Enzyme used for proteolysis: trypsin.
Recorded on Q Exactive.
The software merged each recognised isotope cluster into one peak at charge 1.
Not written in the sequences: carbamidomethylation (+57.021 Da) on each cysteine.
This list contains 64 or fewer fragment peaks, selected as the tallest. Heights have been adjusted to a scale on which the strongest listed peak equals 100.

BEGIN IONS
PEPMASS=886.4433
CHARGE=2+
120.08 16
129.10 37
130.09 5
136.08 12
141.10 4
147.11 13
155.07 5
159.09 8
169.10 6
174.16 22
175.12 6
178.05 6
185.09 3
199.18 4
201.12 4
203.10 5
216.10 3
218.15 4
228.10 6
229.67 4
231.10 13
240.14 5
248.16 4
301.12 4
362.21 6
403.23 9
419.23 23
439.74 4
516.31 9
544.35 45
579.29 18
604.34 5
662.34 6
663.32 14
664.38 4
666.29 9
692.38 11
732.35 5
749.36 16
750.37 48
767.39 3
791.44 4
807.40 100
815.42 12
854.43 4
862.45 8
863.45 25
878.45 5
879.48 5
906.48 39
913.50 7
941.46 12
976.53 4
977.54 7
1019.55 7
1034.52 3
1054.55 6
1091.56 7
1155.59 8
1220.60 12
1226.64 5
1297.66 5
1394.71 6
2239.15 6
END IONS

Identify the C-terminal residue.
That is lysine (K).

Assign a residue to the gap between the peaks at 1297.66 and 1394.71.
For a gap of 97.05, the match is proline (P), with residue mass 97.05.

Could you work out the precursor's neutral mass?
Neutral mass = 2 × (m/z − 1.00728) = 1770.872 Da.

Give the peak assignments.
147.11 -> y1+ | 604.34 -> y5+ | 767.39 -> y6+ | 854.43 -> y7+ | 941.46 -> y8+ | 1054.55 -> y9+ | 1155.59 -> y10+ | 1226.64 -> y11+ | 1297.66 -> y12+ | 1394.71 -> y13+ | 231.10 -> b2+ | 129.10 -> y1-H2O+ | 130.09 -> y1-NH3+ | 750.37 -> y6-NH3+ | 203.10 -> a2+ | 240.14 -> PAA internal | 120.08 -> immonium F | 136.08 -> immonium Y

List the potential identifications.
TEFPAATLSSYSQIEK
Certainty: 0.99